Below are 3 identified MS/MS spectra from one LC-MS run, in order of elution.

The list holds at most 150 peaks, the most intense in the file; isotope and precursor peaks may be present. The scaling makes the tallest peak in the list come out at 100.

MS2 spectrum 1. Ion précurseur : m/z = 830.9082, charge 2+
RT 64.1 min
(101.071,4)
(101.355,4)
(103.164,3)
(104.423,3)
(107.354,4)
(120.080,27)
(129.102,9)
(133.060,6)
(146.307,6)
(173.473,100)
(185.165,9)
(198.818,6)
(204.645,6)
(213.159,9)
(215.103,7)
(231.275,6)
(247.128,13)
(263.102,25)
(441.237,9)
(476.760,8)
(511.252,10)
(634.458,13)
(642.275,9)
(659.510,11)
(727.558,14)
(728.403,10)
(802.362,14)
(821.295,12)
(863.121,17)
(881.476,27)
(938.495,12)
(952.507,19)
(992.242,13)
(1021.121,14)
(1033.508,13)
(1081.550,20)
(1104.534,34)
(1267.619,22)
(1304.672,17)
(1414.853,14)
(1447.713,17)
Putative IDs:
1. VDVKPSPSAAEADFDI (confidence 90%)
Mods: none
Elemental formula: C73H113N17O27
Bonds covered: 6 of 15
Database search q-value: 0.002
Source protein: Tax1-binding protein 1 (TAX1BP1, Q86VP1)
Taxon: Homo sapiens
Fragment annotation: 120.080 imm. F, 215.103 b2, 247.128 y2, 441.237 b9^2, 476.760 b10^2, 511.252 PSPSAA internal, 881.476 b9, 952.507 b10, 1081.550 b11, 1267.619 b13

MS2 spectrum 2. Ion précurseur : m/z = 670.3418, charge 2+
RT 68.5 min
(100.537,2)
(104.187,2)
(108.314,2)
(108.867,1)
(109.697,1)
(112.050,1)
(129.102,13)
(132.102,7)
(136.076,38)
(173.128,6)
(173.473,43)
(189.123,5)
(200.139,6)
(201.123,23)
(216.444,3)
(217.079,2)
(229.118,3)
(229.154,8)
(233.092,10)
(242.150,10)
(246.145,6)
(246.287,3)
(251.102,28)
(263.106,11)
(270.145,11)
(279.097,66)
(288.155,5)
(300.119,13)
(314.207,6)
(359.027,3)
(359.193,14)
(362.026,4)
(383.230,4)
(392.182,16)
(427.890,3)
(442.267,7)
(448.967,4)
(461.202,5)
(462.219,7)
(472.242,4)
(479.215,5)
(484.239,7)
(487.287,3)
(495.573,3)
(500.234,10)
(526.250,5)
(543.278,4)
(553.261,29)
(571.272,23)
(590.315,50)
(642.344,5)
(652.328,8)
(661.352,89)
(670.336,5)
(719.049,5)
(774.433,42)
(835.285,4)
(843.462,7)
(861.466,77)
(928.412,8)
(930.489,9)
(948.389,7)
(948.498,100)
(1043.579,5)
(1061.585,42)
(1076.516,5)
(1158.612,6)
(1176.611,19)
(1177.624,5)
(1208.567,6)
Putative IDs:
1. YDLSSLAKSEGGL (confidence 99%)
Mods: none
Elemental formula: C58H94N14O22
Bonds covered: 11 of 12
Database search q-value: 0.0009
Source protein: Cation-independent mannose-6-phosphate receptor (IGF2R, P11717)
Taxon: Homo sapiens
Fragment annotation: 132.102 y1, 136.076 imm. Y, 173.128 LS-CO internal, 189.123 y2, 200.139 AK internal, 201.123 LS internal, 229.118 DL internal, 246.145 y3, 251.102 a2, 270.145 LSS-H2O internal, 279.097 b2, 288.155 LSS internal, 359.193 SSLA internal, 392.182 b3, 461.202 b4-H2O, 462.219 y5, 479.215 b4, 590.315 y6, 661.352 y7, 670.336 precursor^2, 774.433 y8, 843.462 y9-H2O, 861.466 y9, 930.489 y10-H2O, 948.498 y10, 1043.579 y11-H2O, 1061.585 y11, 1076.516 b10-H2O, 1158.612 y12-H2O, 1176.611 y12, 1177.624 y12 M+1, 1208.567 b12

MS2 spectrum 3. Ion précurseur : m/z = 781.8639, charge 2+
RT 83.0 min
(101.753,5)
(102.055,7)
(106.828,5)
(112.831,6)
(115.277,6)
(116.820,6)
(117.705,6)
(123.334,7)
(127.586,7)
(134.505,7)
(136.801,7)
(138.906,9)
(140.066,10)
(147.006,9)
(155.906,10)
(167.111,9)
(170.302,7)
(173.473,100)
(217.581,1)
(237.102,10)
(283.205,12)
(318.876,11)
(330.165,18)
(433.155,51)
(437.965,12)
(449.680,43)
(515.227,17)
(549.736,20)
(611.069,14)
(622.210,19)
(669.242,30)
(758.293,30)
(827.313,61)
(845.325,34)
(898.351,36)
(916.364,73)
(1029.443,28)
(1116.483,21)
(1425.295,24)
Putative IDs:
1. ENDEQAASAISELVS (confidence 90%)
Mods: none
Elemental formula: C63H103N17O29
Bonds covered: 5 of 14
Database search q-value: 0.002
Source protein: Ragulator complex protein LAMTOR4 (LAMTOR4, Q0VGL1)
Taxon: Homo sapiens
Fragment annotation: 102.055 a1, 330.165 ISE internal, 669.242 b6-H2O, 758.293 b7, 827.313 b8-H2O, 845.325 b8, 898.351 b9-H2O, 916.364 b9, 1029.443 b10, 1116.483 b11

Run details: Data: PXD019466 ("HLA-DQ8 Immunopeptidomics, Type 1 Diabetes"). The sample under study is from Homo sapiens. Sample conditions: material: B lymphoblastoid cells (EBV-transformed), HLA-DQ8 immunopurified peptides; extract: anti-HLA-DQ immunoaffinity, acid elution. Peptides analyzed as is, no protease digest. Spectrometer: Orbitrap Fusion.